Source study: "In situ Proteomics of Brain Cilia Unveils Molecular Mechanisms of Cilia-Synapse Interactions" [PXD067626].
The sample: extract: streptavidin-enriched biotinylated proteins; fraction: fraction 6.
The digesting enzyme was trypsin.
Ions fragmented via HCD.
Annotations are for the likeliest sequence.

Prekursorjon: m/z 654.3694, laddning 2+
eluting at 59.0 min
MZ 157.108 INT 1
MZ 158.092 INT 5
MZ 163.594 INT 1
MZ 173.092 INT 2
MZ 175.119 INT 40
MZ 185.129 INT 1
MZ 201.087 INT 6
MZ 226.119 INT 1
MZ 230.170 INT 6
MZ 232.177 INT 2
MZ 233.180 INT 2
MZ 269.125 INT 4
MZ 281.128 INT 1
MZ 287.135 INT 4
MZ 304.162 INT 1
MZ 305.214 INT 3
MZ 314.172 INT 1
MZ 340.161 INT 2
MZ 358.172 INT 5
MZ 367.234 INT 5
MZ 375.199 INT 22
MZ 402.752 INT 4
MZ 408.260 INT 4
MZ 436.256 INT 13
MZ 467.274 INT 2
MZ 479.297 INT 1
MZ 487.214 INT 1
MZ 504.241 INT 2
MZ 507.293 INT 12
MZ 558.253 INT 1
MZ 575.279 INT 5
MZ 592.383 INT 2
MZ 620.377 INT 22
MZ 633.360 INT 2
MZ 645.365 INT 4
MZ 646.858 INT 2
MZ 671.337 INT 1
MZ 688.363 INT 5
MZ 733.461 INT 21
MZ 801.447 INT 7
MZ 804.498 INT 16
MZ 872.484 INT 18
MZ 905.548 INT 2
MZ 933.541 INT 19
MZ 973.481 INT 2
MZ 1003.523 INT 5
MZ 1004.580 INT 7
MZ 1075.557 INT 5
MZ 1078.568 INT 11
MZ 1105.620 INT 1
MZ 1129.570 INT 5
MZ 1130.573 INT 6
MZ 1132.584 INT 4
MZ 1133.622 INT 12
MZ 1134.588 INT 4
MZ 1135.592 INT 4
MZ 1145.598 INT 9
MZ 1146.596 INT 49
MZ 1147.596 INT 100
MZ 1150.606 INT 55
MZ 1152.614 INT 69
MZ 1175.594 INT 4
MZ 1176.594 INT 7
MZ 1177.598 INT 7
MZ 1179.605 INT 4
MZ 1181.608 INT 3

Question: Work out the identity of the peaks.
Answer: 157.108 y1-H2O | 158.092 y1-NH3 | 175.119 y1 | 287.135 y2-NH3 | 304.162 y2 | 305.214 cleaved tag | 314.172 LAE internal | 358.172 y3-NH3 | 375.199 y3 | 408.260 a1 | 436.256 b1 | 479.297 a2 | 487.214 y4-NH3 | 504.241 y4 | 507.293 b2 | 558.253 y5-NH3 | 575.279 y5 | 592.383 a3 | 620.377 b3 | 645.365 precursor-H2O^2 | 671.337 y6-NH3 | 688.363 y6 | 733.461 b4 | 801.447 y7 | 804.498 b5 | 872.484 y8 | 905.548 a6 | 933.541 b6 | 1004.580 b7 | 1105.620 a8 | 1133.622 b8

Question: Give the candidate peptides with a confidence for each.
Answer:
  [+304.2071]-MALLAEAER, very high

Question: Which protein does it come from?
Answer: Alpha-soluble NSF attachment protein (Napa, Q9DB05), residues 11 to 19.

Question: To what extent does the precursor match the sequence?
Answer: theoretical_mz=654.3693; error=+0.2 ppm.

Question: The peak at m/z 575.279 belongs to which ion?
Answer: It is y5 at m/z 575.279: the last 5 residues (AEAER), charge 1+.